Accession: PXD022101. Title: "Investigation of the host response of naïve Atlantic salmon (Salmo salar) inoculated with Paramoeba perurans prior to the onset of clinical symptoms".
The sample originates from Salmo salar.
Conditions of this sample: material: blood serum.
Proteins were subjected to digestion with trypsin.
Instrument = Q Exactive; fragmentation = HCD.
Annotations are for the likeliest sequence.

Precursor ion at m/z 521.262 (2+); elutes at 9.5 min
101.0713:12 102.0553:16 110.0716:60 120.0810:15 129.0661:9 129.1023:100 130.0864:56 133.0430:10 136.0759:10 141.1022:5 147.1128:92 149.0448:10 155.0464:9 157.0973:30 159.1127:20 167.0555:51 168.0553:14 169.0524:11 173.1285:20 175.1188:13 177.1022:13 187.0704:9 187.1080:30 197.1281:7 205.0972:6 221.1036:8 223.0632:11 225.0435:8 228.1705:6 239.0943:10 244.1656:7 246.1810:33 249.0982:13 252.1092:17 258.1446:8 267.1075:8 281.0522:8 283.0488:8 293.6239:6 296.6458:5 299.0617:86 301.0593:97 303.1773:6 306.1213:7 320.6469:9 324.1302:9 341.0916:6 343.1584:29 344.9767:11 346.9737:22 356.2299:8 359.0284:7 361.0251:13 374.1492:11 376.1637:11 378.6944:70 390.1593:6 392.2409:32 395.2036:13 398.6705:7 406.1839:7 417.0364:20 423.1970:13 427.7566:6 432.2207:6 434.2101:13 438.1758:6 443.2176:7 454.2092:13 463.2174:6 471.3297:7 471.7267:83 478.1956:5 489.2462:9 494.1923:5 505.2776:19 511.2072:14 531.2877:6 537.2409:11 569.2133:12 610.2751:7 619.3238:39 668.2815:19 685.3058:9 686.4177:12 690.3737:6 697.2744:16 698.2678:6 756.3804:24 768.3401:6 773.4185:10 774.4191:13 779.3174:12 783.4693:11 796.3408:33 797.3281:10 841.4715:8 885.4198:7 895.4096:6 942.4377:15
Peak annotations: 147.11 -> y1, 246.18 -> y2, 505.28 -> y4, 619.32 -> y5, 756.38 -> y6, 378.69 -> y6²⁺, 885.42 -> y7, 443.22 -> y7²⁺, 942.44 -> y8, 471.73 -> y8²⁺, 157.10 -> b2, 423.20 -> b4, 537.24 -> b5, 668.28 -> b6, 796.34 -> b7, 398.67 -> b7²⁺, 895.41 -> b8, 130.09 -> y1-NH3, 228.17 -> y2-H2O, 356.23 -> y3-H2O, 434.21 -> y7-H2O²⁺, 463.22 -> y8-NH3²⁺, 779.32 -> b7-NH3, 390.16 -> b7-NH3²⁺, 129.10 -> a2, 258.14 -> a3, 395.20 -> a4, 768.34 -> a7, 187.07 -> int. GE, 249.10 -> int. EH-H2O, 252.11 -> int. HN, 267.11 -> int. EH, 306.12 -> int. GEH-H2O, 324.13 -> int. GEH, 374.15 -> int. NMQ, 438.18 -> int. GEHN, 511.21 -> int. HNMQ, 101.07 -> Imm-Q, 102.06 -> Imm-E, 110.07 -> Imm-H
Proposed sequence: VGEHNMQVK
Confidence: very high
Modified residues: none
Monoisotopic mass: 1040.5073 Da
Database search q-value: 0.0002
Taxon: Salmo salar
Measured neutral mass: 1040.509 Da